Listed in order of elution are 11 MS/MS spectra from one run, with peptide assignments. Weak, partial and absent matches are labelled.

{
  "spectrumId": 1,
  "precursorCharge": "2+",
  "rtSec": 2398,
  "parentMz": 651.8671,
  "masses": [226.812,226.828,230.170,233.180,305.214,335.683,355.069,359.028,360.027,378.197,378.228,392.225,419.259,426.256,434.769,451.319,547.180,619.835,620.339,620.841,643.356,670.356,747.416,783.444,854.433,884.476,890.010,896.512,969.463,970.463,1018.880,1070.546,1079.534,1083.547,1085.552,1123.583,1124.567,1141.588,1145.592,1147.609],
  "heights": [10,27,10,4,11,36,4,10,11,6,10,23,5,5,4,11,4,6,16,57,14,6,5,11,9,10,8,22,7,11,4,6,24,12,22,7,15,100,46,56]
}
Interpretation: [TMTpro]-NHNLIMTR (90%)
Precursor mass error: -0.2 ppm; Intensity explained: 16%
Fragment annotation: y6 at 747.42 | y7 at 884.48 | b1 at 419.26 | b3 at 670.36 | b4 at 783.44 | b4(2+) at 392.23 | b5 at 896.51 | prec-NH3(2+) at 643.36 | whole tag at 305.21

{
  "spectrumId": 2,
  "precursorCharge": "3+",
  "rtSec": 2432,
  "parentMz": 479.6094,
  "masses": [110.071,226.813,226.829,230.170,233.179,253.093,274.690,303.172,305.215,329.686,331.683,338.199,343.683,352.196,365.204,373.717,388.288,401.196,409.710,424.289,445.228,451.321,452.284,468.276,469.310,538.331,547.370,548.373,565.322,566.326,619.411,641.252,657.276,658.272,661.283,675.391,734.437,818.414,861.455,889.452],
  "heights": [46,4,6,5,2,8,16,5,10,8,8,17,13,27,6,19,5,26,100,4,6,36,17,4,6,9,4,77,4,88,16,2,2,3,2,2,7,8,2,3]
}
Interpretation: [TMTpro]-FNHDAPK[TMTpro] (99%)
Precursor mass error: -0.4 ppm; Intensity explained: 83%
Fragment annotation: y1 at 451.32 | y2 at 548.37 | y2(2+) at 274.69 | y3 at 619.41 | y4 at 734.44 | b1 at 452.28 | b2 at 566.33 | b3(2+) at 352.20 | b4 at 818.41 | b4(2+) at 409.71 | b5 at 889.45 | b5(2+) at 445.23 | b3-NH3(2+) at 343.68 | b4-NH3(2+) at 401.20 | a1 at 424.29 | a2 at 538.33 | a3 at 675.39 | a5 at 861.46 | internal HD at 253.09 | imm(H) at 110.07 | whole tag at 305.22

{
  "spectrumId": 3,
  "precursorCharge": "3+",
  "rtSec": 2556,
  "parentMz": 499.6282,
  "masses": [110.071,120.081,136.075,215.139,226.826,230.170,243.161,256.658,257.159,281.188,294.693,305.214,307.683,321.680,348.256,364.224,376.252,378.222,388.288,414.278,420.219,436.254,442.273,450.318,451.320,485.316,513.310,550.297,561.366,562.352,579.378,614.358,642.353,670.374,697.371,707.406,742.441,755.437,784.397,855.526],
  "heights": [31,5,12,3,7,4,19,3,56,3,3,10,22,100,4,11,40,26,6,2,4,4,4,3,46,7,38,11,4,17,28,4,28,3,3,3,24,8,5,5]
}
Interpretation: [TMTpro]-AHELYQK[TMTpro] (99%)
Precursor mass error: -1.1 ppm; Intensity explained: 79%
Fragment annotation: y1 at 451.32 | y2 at 579.38 | y3 at 742.44 | y4 at 855.53 | b1 at 376.25 | b2 at 513.31 | b2(2+) at 257.16 | b3 at 642.35 | b3(2+) at 321.68 | b4 at 755.44 | b4(2+) at 378.22 | y2-H2O at 561.37 | y2-NH3 at 562.35 | a1 at 348.26 | a2 at 485.32 | a3 at 614.36 | imm(H) at 110.07 | imm(Y) at 136.08 | whole tag at 305.21

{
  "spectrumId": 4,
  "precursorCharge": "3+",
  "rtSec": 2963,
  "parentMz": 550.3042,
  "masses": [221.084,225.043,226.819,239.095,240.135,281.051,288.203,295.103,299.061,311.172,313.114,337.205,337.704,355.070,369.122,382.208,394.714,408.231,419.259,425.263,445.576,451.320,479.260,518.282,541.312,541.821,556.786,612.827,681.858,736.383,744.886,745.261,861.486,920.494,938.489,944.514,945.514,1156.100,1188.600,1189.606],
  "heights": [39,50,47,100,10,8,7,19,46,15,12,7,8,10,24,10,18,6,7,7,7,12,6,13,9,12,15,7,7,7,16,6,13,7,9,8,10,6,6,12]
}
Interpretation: [TMTpro]-RPDDWHLHLR (90%)
Precursor mass error: -0.7 ppm; Intensity explained: 11%
Fragment annotation: y2 at 288.20 | y3 at 425.26 | y6 at 861.49 | y9 at 1188.60 | b3(2+) at 337.21 | b4(2+) at 394.71 | b7(2+) at 612.83 | y3-NH3 at 408.23

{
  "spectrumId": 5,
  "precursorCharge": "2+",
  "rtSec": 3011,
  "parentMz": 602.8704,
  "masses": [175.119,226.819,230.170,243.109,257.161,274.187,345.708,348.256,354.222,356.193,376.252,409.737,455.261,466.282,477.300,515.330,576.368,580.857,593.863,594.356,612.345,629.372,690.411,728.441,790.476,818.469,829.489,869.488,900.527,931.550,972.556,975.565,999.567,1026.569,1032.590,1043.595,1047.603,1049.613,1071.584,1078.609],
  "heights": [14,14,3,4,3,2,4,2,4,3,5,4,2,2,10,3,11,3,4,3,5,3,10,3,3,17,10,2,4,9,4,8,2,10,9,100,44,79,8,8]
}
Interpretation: [TMTpro]-ATVNQLVR (99%)
Precursor mass error: +0.2 ppm; Intensity explained: 28%
Fragment annotation: y1 at 175.12 | y2 at 274.19 | y4 at 515.33 | y5 at 629.37 | y6 at 728.44 | y7 at 829.49 | b1 at 376.25 | b2 at 477.30 | b3 at 576.37 | b4 at 690.41 | b5 at 818.47 | b6 at 931.55 | y2-NH3 at 257.16 | y5-NH3 at 612.35 | a1 at 348.26 | a5 at 790.48 | prec-H2O(2+) at 593.86 | prec-NH3(2+) at 594.36 | internal NQL at 356.19 | internal VNQL at 455.26

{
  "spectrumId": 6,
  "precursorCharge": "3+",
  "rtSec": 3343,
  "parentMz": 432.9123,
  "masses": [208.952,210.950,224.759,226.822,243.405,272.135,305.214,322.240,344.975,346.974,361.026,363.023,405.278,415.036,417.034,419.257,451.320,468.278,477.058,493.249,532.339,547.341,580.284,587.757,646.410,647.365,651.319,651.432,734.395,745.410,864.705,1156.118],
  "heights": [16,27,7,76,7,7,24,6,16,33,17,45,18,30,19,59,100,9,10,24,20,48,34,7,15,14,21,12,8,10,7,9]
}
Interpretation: [TMTpro]-ELVASGFNR (99%)
Precursor mass error: -0.6 ppm; Intensity explained: 23%
Fragment annotation: y4 at 493.25 | y5 at 580.28 | y6 at 651.32 | b2 at 547.34 | b3 at 646.41 | y2-NH3 at 272.14 | whole tag at 305.21

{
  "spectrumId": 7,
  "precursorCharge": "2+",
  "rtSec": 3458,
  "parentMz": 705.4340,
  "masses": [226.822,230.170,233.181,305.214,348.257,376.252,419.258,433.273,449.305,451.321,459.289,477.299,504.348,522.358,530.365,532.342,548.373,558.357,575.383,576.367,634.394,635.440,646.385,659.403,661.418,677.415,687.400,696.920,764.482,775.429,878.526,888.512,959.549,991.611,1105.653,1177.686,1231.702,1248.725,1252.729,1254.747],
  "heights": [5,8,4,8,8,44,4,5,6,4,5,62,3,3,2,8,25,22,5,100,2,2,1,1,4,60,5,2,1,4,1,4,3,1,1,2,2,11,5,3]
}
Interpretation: [TMTpro]-NLNELAK[TMTpro] (90%)
Precursor mass error: -0.0 ppm; Intensity explained: 11%
Fragment annotation: y1 at 451.32 | y2 at 522.36 | y3 at 635.44 | y4 at 764.48 | y5 at 878.53 | y6 at 991.61 | b1 at 419.26 | b2 at 532.34 | b3 at 646.39 | b4 at 775.43 | b5 at 888.51 | b6 at 959.55 | a2 at 504.35 | prec-NH3(2+) at 696.92 | whole tag at 305.21

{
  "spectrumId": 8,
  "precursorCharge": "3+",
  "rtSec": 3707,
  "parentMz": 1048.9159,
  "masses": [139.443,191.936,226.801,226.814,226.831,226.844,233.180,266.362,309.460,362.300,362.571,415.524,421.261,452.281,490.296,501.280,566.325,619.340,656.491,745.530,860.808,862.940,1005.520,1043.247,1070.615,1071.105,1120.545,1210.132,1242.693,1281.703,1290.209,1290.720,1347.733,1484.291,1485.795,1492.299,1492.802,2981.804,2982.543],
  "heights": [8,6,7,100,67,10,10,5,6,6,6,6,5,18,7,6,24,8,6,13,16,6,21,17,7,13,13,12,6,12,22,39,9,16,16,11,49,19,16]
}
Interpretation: [TMTpro]-FNPPK[TMTpro]VEGK[TMTpro]DDVTGEELTTR (90%)
Precursor mass error: -0.8 ppm; Intensity explained: 29%
Fragment annotation: y4 at 490.30 | y5 at 619.34 | y9 at 1005.52 | y10 at 1120.55 | y18(2+) at 1290.21 | b1 at 452.28 | b2 at 566.33 | b11(2+) at 1070.62 | y18-NH3(2+) at 1281.70 | prec-NH3(3+) at 1043.25 | y18(2+) isotope at 1290.72

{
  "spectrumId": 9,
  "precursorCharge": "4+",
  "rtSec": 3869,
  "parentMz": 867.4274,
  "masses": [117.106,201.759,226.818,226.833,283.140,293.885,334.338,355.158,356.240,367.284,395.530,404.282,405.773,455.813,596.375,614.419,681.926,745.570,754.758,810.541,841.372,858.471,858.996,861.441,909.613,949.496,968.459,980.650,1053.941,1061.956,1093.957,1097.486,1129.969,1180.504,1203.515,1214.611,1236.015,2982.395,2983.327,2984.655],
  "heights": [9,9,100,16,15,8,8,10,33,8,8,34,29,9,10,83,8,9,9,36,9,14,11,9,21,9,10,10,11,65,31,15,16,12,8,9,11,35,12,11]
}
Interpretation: [TMTpro]-VPLPVVAQTAPEQQEENNADNRDNGGM[Oxidation]PR (60%)
Fragment annotation: y19(2+) at 1093.96 | b1 at 404.28 | b3 at 614.42 | b5 at 810.54 | b6 at 909.61 | b7 at 980.65 | y9-CH4SO at 968.46 | y19-CH4SO(2+) at 1061.96

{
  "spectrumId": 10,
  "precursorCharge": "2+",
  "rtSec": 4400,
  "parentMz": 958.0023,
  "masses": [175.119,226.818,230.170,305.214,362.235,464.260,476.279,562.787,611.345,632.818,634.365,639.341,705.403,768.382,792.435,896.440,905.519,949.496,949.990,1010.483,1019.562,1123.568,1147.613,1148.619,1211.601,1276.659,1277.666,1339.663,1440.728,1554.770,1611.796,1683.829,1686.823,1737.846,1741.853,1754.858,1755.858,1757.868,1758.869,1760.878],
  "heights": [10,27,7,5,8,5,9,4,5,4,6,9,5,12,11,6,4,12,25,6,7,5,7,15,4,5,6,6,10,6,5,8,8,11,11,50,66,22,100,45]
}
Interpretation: [TMTpro]-GNYEQNLSAGIAAFR (99%)
Precursor mass error: -1.0 ppm; Intensity explained: 29%
Fragment annotation: y1 at 175.12 | y4 at 464.26 | y6 at 634.37 | y7 at 705.40 | y8 at 792.44 | y9 at 905.52 | y10 at 1019.56 | y11 at 1147.61 | y12 at 1276.66 | b1 at 362.24 | b2 at 476.28 | b3 at 639.34 | b4 at 768.38 | b5 at 896.44 | b6 at 1010.48 | b7 at 1123.57 | a3 at 611.35 | prec-NH3(2+) at 949.50 | whole tag at 305.21 | prec-NH3(2+) isotope at 949.99 | y12 isotope at 1277.67

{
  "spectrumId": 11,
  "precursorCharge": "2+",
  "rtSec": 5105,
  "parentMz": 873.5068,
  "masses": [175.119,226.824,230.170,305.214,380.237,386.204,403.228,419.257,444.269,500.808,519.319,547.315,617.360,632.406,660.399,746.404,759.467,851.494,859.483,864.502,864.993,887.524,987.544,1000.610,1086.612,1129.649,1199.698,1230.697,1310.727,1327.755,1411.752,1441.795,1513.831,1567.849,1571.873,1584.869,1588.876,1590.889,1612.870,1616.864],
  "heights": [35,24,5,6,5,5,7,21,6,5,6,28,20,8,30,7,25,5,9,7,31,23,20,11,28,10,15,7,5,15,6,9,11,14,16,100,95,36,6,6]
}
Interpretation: [TMTpro]-NQIVQLETILDR (99%)
Precursor mass error: -1.0 ppm; Intensity explained: 52%
Fragment annotation: y1 at 175.12 | y3 at 403.23 | y5 at 617.36 | y6 at 746.40 | y7 at 859.48 | y8 at 987.54 | y9 at 1086.61 | y10 at 1199.70 | y11 at 1327.76 | b1 at 419.26 | b2 at 547.32 | b3 at 660.40 | b4 at 759.47 | b5 at 887.52 | b6 at 1000.61 | b7 at 1129.65 | b8 at 1230.70 | y3-NH3 at 386.20 | y11-NH3 at 1310.73 | a2 at 519.32 | a3 at 632.41 | prec-H2O(2+) at 864.50 | prec-NH3(2+) at 864.99 | whole tag at 305.21

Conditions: Protein digestion was performed with trypsin. Which instrument? Orbitrap Fusion Lumos.